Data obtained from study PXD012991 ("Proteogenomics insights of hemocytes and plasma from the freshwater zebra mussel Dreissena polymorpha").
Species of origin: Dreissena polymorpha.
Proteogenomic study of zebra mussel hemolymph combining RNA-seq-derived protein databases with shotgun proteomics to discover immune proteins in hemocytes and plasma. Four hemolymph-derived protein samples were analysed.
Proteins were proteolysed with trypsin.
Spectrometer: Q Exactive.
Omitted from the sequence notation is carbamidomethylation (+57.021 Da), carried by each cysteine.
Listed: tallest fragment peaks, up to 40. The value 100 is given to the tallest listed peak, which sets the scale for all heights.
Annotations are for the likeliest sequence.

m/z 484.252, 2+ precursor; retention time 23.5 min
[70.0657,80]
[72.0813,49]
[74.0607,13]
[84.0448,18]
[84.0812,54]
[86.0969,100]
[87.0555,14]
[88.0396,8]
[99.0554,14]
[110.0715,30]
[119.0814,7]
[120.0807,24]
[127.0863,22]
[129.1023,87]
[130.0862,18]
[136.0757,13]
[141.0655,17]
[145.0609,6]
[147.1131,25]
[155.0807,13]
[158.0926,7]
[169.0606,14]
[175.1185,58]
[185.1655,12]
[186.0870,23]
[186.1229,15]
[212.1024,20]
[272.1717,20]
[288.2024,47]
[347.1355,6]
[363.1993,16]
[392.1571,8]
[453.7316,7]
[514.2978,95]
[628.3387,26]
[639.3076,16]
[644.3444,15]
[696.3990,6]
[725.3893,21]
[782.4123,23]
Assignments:
- 175.1185: y1 +R
- 288.2024: y2 +L
- 514.2978: y4 +PE
- 628.3387: y5 +N
- 725.3893: y6 +P
- 363.1993: y6++
- 782.4123: y7 +G
- 186.0870: b2 +AN
- 169.0606: b2-NH3
- 158.0926: a2
- 127.0863: int. GP-CO
- 155.0807: int. GP
- 212.1024: int. PN
- 70.0657: imm. P
- 84.0448: imm. E-H2O
- 86.0969: imm. L/I
- 87.0555: imm. N
Interpretation: ANGPNPELR
How sure: 0.99
Mods: none | Chemical formula: C40H66N14O14 | Monoisotopic mass: 966.4883 Da | Matched intensity: 56% | Cleavages seen: 6 of 8 | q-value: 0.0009 | Residues the ladder does not order: A1-N2, P6-E7